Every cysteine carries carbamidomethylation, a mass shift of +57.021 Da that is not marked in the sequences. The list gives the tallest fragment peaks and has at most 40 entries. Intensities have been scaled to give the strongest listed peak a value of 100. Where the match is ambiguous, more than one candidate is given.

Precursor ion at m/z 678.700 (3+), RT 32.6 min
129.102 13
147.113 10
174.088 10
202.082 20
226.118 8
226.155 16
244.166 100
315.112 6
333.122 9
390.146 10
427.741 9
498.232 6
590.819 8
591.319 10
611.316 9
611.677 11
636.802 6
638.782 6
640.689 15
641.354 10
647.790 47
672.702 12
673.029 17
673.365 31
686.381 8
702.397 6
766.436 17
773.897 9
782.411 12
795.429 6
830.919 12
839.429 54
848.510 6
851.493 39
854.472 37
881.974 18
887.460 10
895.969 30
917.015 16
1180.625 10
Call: NSMGIKRPAPQPASGANIPK (0.99)
Chemical formula: C87H148N28O26S
Explained intensity: 84%
Cleavages seen: 12 of 19
Protein match: Triacylglycerol hydrolase DDHD2 (DDHD2, O94830)
Protein positions: 446-465
Taxon: Homo sapiens
Precursor neutral mass: 2033.078 Da
Ion assignments: 129.102 is y1-H2O; 147.113 is y1; 174.088 is a2; 202.082 is b2; 226.118 is int PQ; 226.155 is y2-H2O; 244.166 is y2; 315.112 is b3-H2O; 333.122 is b3; 390.146 is b4; 427.741 is y9²⁺; 498.232 is int PASGAN; 590.819 is b11²⁺; 591.319 is b11²⁺ isotope; 611.677 is y18³⁺; 640.689 is y19³⁺; 672.702 is p-H2O³⁺; 673.029 is p-NH3³⁺; 673.365 is p-NH3³⁺ isotope; 686.381 is y7; 702.397 is y14²⁺; 766.436 is y15²⁺; 773.897 is b16-NH3²⁺; 782.411 is b16²⁺; 830.919 is b17-NH3²⁺; 839.429 is b17²⁺; 851.493 is y17²⁺; 854.472 is y9; 887.460 is b18-NH3²⁺; 895.969 is b18²⁺; 917.015 is y18²⁺; 1180.625 is b11

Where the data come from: Species sampled: Homo sapiens. Proteins were proteolysed with trypsin. Dissociation method: HCD.